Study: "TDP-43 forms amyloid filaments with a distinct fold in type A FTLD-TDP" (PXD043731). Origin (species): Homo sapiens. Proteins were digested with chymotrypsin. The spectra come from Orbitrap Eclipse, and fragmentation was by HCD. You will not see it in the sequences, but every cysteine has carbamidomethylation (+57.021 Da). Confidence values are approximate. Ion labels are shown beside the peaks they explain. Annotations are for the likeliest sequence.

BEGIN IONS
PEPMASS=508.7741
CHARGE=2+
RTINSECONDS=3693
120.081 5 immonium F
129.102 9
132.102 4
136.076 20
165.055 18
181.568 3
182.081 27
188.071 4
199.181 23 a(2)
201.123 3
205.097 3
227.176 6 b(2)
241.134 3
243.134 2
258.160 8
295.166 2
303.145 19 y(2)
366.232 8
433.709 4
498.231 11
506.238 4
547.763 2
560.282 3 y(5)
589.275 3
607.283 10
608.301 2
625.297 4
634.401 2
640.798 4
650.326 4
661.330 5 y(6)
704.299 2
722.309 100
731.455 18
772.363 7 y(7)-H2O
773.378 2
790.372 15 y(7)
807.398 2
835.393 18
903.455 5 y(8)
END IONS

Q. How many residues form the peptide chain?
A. The peptide is 9 residues long.

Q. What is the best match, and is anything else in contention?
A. IIETTGVHF, confident, 99%